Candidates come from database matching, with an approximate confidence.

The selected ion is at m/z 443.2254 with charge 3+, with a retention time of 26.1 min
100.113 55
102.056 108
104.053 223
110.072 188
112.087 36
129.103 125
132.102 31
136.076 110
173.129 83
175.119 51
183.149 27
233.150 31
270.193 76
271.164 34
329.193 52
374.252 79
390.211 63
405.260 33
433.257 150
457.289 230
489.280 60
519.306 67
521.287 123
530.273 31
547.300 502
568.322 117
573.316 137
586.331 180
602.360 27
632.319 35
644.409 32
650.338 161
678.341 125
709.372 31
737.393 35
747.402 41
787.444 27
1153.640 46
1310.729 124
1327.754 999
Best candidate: RIYNMEM[+15.9949]ARK 99%
Mods: oxidation on M7
Elemental formula: C55H94N18O16S2
Theoretical neutral mass: 1326.6537 Da
Error: +0.5 ppm
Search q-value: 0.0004
Protein's organism: Homo sapiens
Observed mass: 1326.654 Da
Residues the ladder does not order: R1-I2, A8-K10
Annotation:
100.113 55 none
102.056 108 immonium E
104.053 223 immonium M
110.072 188 none
112.087 36 immonium R-17
129.103 125 y1-18
132.102 31 none
136.076 110 immonium Y
173.129 83 none
175.119 51 none
183.149 27 none
233.150 31 none
270.193 76 b2
271.164 34 none
329.193 52 none
374.252 79 y3
390.211 63 none
405.260 33 a3
433.257 150 b3
457.289 230 y4-64
489.280 60 none
519.306 67 a4
521.287 123 y4
530.273 31 b4-17
547.300 502 b4
568.322 117 none
573.316 137 none
586.331 180 y5-64
602.360 27 none
632.319 35 y5-18
644.409 32 none
650.338 161 none
678.341 125 b5
709.372 31 none
737.393 35 none
747.402 41 none
787.444 27 none
1153.640 46 none
1310.729 124 none
1327.754 999 none

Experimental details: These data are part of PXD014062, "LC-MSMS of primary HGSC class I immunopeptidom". This one is from Homo sapiens. Sample conditions: material: ovarian tumor tissue; clinical group: high-grade serous ovarian carcinoma; extract: MHC class I immunoprecipitated peptides (W6/32). Data were acquired on peptides that had not been treated with a protease. Instrument of acquisition: Q Exactive HF.